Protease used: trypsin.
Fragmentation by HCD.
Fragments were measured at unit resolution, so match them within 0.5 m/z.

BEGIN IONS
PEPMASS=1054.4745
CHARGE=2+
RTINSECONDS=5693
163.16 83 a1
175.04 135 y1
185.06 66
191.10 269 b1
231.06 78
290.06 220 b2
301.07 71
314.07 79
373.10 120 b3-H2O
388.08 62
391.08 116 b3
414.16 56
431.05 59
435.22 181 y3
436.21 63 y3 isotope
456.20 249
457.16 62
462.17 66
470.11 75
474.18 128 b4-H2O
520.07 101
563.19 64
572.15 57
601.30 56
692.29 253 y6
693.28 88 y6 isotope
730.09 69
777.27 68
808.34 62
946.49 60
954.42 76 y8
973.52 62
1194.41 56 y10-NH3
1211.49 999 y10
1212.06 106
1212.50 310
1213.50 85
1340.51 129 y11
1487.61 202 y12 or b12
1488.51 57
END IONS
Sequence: (+43.01)-FVTTEFEPC(+57.02)FDAADFIR
Conf.: 0.85
Elemental formula: C96H134N22O30S
Share of listed intensity explained: 60%
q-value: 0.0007
Stretches of unproven order: T4-F6, P8-C9, F10-D11, A12-D14, F15-I16